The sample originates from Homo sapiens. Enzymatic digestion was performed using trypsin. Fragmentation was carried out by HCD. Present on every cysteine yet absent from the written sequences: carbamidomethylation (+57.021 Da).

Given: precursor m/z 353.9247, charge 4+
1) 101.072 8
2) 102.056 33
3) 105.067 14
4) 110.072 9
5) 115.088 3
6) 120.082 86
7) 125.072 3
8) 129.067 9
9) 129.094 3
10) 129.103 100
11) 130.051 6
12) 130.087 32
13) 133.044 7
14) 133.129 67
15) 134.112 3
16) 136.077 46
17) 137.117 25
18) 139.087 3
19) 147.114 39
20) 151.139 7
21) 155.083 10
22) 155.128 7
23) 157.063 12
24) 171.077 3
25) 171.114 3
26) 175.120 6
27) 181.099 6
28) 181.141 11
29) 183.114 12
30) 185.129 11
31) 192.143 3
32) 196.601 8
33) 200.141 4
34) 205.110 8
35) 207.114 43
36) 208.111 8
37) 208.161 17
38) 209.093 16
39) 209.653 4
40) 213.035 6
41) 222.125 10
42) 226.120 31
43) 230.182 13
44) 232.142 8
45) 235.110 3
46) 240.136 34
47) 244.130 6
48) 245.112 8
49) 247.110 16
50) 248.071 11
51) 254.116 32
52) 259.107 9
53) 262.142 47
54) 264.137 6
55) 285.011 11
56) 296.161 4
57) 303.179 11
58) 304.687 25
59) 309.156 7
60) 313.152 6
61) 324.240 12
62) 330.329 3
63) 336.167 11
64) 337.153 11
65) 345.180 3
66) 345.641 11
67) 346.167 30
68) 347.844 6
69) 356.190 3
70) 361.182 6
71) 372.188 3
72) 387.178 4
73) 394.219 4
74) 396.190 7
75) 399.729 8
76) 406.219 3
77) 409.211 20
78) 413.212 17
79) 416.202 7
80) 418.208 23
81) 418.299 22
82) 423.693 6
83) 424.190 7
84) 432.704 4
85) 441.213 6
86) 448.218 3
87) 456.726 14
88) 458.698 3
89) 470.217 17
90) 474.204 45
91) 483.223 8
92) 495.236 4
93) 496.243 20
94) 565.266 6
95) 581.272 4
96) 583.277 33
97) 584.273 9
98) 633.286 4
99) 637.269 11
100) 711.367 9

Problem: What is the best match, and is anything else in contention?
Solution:
  EKNESNKSSFDK | 99%

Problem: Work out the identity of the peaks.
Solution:
y1	147.114
y2	262.142
y3	409.211
y3 2+	205.110
y4	496.243
y5	583.277
y6	711.367
y6 2+	356.190
y7 2+	413.212
y8 2+	456.726
b3	372.188
y1-H2O	129.103
y1-NH3	130.087
y2-H2O	244.130
y2-NH3	245.112
y5-H2O	565.266
y8-NH3 2+	448.218
b2-H2O	240.136
b4-H2O	483.223
a1	102.056
imm(F)	120.082

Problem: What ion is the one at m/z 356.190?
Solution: At m/z 356.190 the ion is y6 2+, which denotes the last 6 residues (KSSFDK), charge 2+.